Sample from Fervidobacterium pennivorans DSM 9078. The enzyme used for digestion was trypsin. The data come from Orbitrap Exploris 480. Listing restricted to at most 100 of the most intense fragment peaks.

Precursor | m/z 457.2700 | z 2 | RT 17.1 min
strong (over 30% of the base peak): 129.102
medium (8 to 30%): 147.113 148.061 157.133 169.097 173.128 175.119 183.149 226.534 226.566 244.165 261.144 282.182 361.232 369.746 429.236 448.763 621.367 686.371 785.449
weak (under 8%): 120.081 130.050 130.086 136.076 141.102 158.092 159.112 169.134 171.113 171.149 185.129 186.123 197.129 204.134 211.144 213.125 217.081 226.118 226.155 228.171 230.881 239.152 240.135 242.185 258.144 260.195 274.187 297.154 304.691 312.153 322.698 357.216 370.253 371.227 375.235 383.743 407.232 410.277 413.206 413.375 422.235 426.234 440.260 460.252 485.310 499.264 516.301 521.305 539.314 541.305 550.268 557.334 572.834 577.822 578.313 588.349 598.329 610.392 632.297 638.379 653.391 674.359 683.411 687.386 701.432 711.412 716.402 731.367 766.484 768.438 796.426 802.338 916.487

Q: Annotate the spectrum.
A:
y1 +E: 148.061
y2 +L: 261.144
y4 +PA: 429.236
y5 +K: 557.334
y6 +E: 686.371
y7 +V: 785.449
b2 +KV: 228.171
b3 +E: 357.216
b4 +K: 485.310
b6 +PA: 653.391
b7 +L: 766.484
b7^2: 383.743
y1-H2O: 130.050
y5-H2O: 539.314
b2-NH3: 211.144
b7-NH3^2: 375.235
parent-NH3^2: 448.763

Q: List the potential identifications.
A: KVEKPALE
Estimated confidence: almost certain

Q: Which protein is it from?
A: Molecular chaperone (Small heat shock protein) (Ferpe_0340, H9UAD8), residues 131 to 138.

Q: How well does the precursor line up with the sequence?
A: Taking 457.2713 as the calculated m/z, the error equals -2.8 ppm.

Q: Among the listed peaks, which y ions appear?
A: y1, y2, y4, y5, y6 and y7.